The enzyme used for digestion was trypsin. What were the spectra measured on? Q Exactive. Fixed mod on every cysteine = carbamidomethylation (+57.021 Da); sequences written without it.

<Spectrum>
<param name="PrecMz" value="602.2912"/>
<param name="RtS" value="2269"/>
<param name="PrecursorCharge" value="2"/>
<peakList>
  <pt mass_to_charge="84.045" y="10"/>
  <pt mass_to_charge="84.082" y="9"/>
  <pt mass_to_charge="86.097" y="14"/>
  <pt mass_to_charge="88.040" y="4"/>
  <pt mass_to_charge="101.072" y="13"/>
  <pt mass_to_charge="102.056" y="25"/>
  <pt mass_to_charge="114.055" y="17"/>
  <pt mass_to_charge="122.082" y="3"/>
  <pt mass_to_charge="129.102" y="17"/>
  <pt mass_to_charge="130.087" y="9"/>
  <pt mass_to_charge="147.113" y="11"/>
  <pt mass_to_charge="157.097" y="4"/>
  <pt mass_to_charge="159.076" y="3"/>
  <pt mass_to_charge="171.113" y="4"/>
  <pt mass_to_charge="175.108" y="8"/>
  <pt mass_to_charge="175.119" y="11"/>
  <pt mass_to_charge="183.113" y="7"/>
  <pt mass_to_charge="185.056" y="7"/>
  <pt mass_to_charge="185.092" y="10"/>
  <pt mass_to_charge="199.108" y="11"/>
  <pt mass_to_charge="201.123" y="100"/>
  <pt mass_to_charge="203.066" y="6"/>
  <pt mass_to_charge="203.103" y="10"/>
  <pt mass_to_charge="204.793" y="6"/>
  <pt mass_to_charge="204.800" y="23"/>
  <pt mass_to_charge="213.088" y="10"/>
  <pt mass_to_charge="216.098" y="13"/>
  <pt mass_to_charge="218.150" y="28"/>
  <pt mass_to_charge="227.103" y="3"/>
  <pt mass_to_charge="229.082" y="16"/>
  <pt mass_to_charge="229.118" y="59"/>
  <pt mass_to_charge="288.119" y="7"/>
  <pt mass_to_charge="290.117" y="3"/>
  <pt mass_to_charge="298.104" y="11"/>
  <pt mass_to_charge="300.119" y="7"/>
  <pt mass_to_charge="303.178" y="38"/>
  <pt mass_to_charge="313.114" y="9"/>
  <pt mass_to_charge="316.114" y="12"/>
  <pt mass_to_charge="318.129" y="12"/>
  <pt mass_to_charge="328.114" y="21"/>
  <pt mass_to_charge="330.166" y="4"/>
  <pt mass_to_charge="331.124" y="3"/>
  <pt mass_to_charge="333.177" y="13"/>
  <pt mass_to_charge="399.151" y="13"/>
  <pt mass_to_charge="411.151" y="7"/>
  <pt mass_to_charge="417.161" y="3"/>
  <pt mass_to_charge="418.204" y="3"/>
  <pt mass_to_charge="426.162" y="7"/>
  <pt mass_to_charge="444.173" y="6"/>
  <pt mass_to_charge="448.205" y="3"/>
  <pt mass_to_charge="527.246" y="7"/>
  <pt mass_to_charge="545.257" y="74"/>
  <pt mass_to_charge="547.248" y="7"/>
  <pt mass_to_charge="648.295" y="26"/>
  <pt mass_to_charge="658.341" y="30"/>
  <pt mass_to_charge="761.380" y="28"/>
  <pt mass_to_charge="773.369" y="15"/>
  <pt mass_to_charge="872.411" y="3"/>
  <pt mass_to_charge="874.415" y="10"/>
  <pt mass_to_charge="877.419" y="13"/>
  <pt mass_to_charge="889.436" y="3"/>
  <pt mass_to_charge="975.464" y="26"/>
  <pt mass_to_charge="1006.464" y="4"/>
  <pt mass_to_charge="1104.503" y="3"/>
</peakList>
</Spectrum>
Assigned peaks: y1 +K (147.11) | y2 +A (218.15) | y3 +D (333.18) | y4 +D (448.21) | y5 +P (545.26) | y6 +L (658.34) | y7 +D (773.37) | y8 +T (874.42) | y9 +T (975.46) | y10 +E (1104.50) | b2 +VE (229.12) | b3 +T (330.17) | y1-H2O (129.10) | y1-NH3 (130.09) | y5-H2O (527.25) | a2 (201.12) | internal-TT-CO (175.11) | internal-PD-CO (185.09) | internal-TT (203.10) | internal-PD (213.09) | internal-TTD-H2O (300.12) | internal-TTD (318.13) | internal-PDD (328.11) | internal-PDDA (399.15) | immonium E-H2O (84.05) | immonium K-NH3 (84.08) | immonium L/I (86.10) | immonium D (88.04) | immonium E (102.06)
Plausible peptides:
#1 VETTDLPDDAK, 0.99
Monoisotopic mass: 1202.5667 Da